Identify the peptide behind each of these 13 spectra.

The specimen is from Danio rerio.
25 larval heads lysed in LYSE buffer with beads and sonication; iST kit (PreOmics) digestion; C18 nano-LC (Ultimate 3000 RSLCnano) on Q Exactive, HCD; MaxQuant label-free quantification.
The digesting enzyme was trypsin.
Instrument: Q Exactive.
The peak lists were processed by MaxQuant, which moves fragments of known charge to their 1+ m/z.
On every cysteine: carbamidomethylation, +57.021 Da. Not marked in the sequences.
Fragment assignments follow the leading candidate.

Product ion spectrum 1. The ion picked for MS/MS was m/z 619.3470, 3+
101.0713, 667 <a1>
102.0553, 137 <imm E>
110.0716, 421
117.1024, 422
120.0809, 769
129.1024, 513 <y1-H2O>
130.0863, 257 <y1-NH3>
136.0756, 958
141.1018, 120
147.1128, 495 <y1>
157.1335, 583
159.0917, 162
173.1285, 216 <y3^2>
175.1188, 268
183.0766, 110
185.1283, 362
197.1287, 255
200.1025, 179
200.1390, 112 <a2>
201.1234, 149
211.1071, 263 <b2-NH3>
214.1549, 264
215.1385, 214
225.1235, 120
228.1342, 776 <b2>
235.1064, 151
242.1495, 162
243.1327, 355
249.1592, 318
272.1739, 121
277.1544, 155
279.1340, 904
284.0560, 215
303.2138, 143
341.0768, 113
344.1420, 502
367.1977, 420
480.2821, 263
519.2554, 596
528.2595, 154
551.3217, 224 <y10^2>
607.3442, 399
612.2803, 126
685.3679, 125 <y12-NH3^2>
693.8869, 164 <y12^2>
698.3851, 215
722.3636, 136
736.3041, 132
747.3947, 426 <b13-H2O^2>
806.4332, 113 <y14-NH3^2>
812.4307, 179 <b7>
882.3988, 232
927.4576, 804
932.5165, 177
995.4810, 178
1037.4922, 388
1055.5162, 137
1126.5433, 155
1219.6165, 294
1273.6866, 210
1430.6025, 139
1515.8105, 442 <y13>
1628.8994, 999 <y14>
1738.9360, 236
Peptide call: QVLEREGLENIMVVVK (0.90)
Backbone bonds with an ion: 7 of 15

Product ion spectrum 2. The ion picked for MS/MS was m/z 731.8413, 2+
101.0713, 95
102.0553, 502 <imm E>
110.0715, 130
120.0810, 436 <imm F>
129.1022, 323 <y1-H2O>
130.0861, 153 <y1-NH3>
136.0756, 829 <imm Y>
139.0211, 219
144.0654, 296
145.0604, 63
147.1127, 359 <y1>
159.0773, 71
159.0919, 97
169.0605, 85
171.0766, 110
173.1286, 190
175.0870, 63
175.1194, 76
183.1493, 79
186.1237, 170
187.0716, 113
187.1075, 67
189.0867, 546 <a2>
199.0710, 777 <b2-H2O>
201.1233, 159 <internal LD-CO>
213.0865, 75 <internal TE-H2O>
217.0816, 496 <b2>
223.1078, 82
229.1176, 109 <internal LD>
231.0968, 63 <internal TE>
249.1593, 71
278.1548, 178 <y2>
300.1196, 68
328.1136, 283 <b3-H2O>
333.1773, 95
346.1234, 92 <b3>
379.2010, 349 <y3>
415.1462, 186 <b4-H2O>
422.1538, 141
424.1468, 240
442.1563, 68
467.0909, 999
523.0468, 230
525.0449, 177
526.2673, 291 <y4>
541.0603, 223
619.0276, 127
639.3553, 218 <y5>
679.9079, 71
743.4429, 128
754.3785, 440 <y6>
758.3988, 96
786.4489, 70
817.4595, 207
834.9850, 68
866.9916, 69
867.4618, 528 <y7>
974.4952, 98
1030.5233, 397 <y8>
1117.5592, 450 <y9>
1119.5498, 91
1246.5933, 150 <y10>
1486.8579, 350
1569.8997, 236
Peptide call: DTESYLDLFTMK (0.99)
Backbone bonds with an ion: 10 of 11

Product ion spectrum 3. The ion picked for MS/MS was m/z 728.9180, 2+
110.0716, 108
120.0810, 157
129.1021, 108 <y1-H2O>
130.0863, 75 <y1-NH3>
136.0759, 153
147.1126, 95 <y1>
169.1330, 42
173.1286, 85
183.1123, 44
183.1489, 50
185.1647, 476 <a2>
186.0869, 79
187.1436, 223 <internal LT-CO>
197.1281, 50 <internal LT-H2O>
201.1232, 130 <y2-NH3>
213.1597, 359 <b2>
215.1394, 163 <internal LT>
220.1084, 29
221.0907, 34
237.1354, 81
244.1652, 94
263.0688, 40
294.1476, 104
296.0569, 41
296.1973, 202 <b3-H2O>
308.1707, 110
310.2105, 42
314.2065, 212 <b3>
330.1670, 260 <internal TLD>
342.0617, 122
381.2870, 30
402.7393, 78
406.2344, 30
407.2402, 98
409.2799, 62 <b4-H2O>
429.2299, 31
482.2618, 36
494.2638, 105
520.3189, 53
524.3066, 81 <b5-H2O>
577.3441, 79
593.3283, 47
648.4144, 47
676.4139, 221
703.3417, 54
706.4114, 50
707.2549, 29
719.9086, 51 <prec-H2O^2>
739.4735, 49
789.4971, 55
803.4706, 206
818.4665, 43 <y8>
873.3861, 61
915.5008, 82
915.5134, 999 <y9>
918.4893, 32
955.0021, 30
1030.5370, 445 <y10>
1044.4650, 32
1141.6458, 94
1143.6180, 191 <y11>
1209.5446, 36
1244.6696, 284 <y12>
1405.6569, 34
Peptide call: VLTLDPSLEASIAK (0.90)
Backbone bonds with an ion: 6 of 13

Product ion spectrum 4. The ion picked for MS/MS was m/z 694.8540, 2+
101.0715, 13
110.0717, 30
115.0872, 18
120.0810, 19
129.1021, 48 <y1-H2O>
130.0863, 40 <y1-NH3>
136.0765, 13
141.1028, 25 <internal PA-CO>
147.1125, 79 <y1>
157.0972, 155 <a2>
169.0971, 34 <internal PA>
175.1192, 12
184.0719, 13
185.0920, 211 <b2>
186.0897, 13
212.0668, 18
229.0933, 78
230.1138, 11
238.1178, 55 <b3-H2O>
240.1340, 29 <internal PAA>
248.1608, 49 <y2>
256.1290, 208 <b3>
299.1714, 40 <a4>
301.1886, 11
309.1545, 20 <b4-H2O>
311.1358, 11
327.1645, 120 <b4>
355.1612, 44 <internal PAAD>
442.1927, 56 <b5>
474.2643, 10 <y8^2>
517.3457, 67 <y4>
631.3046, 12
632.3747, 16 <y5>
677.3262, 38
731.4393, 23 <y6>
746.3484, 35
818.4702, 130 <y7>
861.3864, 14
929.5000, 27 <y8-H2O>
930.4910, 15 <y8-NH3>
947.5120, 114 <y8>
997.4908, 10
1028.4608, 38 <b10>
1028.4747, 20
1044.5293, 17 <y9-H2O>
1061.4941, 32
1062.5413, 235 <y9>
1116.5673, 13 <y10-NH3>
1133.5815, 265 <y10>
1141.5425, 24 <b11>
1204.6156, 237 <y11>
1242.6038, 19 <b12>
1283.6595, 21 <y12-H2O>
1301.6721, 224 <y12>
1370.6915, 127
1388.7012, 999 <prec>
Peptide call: SPAADESVDRITK (0.99)
Backbone bonds with an ion: 12 of 12

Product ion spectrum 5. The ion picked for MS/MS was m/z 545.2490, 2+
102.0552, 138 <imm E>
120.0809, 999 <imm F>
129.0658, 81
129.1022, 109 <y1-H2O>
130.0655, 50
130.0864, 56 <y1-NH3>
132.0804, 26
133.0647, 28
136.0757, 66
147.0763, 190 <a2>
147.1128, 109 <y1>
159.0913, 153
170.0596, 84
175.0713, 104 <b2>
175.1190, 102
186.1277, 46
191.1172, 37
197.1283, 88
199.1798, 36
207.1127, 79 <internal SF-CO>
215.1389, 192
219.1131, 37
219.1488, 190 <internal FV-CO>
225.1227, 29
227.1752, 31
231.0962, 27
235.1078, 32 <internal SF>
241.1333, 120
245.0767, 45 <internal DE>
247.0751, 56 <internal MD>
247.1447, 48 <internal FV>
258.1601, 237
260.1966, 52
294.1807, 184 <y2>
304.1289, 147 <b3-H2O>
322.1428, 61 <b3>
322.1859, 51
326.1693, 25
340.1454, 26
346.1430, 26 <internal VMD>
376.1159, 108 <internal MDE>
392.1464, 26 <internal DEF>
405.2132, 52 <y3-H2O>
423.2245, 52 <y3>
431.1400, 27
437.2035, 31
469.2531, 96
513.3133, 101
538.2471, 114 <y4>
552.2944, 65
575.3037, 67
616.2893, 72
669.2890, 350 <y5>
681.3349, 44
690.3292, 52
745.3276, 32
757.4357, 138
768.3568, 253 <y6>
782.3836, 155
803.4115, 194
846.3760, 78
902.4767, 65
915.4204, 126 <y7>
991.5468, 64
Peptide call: SSFVMDEFK (0.99)
Backbone bonds with an ion: 7 of 8

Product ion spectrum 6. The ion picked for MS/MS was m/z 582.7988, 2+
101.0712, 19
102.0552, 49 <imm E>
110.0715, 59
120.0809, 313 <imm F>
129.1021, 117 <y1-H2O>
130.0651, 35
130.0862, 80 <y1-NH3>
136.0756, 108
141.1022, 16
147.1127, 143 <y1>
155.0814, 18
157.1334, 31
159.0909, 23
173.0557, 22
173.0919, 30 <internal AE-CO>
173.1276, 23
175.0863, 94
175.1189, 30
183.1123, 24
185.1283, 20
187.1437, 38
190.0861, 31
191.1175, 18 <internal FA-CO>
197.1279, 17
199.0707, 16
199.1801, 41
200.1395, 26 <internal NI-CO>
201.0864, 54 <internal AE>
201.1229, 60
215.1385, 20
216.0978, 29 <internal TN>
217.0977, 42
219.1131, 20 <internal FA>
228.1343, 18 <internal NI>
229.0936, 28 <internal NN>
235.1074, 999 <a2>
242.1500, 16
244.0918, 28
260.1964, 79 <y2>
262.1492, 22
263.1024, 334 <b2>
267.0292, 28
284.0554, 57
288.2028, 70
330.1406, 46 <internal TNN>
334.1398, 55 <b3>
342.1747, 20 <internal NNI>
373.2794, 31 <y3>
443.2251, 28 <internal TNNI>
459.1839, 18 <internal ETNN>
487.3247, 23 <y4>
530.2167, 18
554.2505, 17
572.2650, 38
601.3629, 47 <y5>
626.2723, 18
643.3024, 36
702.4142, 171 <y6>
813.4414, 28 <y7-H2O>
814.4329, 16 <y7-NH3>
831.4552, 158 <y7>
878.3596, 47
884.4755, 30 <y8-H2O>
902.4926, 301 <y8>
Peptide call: DFAETNNILK (0.99)
Backbone bonds with an ion: 8 of 9

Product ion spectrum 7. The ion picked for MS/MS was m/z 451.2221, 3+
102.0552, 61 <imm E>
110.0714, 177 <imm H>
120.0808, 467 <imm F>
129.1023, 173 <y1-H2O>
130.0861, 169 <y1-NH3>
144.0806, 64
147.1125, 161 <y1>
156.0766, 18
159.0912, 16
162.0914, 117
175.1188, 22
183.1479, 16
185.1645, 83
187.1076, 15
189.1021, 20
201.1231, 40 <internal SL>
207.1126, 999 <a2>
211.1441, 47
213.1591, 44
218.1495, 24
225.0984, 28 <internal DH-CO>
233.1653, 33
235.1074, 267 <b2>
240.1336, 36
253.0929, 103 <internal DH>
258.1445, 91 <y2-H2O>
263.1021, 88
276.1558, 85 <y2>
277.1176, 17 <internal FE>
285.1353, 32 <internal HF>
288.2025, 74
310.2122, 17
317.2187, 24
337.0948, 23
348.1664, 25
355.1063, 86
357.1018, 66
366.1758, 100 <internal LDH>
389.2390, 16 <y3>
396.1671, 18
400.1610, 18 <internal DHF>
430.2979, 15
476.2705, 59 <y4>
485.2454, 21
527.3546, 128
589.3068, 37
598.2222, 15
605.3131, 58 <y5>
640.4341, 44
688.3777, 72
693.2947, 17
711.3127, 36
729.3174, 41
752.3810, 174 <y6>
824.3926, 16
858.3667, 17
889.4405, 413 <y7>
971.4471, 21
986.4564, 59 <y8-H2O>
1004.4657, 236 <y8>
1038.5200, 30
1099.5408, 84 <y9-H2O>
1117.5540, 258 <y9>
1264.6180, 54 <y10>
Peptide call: SFLDHFESLEK (0.99)
Backbone bonds with an ion: 10 of 10

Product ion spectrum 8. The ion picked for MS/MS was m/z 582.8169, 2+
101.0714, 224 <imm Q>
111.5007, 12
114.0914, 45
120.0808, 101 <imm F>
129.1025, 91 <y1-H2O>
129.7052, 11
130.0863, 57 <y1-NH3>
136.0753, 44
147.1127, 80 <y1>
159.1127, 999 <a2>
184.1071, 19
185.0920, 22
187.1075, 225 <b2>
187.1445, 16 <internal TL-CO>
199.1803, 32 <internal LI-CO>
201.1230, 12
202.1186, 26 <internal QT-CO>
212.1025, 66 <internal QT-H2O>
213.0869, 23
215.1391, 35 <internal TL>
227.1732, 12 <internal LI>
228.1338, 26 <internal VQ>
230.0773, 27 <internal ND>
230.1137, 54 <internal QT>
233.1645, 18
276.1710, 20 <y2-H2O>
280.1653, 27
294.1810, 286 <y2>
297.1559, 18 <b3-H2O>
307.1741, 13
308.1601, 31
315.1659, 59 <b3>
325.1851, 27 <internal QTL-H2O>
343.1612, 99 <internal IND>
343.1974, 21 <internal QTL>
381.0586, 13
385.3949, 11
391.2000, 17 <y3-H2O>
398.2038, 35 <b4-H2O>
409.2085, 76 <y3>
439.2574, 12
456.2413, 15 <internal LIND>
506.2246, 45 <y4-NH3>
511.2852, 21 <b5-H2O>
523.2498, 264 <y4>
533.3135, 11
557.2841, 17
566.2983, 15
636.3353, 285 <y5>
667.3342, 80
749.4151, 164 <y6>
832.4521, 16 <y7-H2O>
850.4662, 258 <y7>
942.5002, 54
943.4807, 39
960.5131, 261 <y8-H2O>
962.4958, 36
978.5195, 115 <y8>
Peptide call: SVQTLINDFK (0.99)
Backbone bonds with an ion: 8 of 9

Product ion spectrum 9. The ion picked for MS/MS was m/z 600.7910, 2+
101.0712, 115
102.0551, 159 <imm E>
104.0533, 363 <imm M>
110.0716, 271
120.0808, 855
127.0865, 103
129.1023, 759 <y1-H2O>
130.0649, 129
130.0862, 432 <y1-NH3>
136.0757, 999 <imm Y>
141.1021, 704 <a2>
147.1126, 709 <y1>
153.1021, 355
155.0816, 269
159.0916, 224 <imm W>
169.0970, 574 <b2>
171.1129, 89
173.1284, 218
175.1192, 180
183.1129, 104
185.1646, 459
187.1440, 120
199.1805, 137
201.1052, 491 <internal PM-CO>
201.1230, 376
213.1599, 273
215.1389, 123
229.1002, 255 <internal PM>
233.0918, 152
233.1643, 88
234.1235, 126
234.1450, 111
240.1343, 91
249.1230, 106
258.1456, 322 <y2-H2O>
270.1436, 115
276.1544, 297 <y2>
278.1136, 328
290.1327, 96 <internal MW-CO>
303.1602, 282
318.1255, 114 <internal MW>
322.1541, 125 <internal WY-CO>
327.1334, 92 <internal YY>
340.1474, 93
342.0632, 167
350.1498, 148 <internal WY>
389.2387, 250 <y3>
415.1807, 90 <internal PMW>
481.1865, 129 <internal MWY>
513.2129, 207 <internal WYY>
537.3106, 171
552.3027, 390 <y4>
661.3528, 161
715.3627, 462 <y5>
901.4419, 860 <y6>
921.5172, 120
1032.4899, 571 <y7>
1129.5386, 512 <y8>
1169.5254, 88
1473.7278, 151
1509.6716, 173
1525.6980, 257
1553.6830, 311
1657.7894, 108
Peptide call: APMWYYIEK (0.99)
Backbone bonds with an ion: 8 of 8

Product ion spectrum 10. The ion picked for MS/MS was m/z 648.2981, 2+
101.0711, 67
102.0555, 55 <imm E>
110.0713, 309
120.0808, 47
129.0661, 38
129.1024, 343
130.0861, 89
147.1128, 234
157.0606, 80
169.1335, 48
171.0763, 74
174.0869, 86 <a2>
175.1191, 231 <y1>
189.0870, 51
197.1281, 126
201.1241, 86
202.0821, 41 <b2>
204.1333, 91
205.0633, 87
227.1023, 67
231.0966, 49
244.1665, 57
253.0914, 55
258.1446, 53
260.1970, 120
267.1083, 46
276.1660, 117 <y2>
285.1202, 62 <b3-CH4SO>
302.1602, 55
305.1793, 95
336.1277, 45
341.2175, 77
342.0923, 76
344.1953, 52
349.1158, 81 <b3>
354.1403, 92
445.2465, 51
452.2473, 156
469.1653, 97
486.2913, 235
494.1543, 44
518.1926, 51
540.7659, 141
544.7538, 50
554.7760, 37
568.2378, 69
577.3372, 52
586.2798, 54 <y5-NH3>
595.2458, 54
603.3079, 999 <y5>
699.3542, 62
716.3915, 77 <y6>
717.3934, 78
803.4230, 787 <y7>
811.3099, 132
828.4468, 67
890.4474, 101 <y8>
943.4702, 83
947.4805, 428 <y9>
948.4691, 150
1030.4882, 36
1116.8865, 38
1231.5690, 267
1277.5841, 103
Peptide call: NSM[+15.9949]GSSLPTETR (0.99)
Backbone bonds with an ion: 8 of 11

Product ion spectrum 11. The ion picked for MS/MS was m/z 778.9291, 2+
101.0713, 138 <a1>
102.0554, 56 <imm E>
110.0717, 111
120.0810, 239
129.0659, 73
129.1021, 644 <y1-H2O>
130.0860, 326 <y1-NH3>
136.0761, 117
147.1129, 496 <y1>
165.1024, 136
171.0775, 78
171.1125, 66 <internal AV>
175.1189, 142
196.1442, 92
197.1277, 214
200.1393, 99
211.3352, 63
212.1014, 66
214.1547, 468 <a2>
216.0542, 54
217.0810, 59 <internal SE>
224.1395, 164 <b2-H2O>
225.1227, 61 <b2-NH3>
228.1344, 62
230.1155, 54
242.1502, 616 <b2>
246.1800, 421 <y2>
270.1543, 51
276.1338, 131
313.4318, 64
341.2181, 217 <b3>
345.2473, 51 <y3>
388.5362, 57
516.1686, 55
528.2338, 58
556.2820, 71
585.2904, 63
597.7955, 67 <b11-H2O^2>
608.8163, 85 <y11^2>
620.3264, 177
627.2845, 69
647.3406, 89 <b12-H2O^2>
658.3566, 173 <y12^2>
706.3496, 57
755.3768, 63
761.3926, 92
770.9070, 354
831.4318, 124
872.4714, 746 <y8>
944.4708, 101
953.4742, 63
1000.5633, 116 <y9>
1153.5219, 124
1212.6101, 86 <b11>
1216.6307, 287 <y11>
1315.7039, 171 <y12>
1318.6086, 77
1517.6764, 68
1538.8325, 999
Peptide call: QLVSEKPETEAVVK (0.99)
Backbone bonds with an ion: 7 of 13

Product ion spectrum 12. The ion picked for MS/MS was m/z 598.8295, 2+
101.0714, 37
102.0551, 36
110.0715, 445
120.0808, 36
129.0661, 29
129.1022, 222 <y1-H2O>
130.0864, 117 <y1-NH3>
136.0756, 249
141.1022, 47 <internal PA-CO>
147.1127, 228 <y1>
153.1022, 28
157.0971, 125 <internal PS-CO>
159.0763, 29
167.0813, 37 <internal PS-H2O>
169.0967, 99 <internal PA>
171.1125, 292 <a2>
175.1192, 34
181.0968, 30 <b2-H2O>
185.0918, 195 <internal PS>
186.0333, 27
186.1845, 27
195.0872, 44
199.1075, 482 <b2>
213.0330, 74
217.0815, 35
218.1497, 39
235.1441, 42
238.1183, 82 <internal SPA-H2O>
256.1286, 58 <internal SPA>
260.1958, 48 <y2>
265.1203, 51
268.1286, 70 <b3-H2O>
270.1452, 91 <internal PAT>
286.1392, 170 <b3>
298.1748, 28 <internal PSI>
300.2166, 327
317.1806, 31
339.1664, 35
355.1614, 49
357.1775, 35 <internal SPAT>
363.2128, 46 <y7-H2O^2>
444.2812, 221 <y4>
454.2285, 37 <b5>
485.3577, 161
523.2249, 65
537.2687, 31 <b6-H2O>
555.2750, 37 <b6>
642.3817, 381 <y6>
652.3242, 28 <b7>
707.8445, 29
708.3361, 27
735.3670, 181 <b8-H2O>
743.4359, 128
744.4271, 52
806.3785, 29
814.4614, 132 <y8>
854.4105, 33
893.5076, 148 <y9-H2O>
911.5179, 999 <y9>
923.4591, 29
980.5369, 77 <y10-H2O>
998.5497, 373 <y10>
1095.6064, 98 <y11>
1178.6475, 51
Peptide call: TPSPATPTPSIK (0.99)
Backbone bonds with an ion: 10 of 11

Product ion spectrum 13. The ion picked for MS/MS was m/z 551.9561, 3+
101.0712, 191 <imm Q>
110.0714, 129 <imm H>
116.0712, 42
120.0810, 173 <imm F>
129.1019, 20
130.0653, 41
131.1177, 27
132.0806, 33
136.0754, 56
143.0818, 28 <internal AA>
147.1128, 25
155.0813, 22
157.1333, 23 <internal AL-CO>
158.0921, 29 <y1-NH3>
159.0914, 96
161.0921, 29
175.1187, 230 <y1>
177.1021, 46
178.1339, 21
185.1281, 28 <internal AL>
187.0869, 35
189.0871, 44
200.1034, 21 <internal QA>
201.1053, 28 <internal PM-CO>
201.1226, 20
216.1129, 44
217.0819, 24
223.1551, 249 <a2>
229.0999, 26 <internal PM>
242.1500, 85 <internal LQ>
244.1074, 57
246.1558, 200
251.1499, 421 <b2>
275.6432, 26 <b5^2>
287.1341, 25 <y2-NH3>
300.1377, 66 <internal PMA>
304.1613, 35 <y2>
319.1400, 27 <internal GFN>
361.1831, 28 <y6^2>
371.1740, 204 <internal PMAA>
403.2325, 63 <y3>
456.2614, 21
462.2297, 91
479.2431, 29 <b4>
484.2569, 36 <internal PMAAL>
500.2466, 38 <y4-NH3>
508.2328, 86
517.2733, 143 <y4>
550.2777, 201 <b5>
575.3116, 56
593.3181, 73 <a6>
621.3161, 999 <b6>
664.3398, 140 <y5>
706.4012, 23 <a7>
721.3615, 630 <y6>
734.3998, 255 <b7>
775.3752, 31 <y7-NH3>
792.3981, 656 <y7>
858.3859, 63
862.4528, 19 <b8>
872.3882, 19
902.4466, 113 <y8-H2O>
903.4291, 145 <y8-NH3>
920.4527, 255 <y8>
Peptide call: HIPMAALQAGFNVER (0.99)
Backbone bonds with an ion: 12 of 14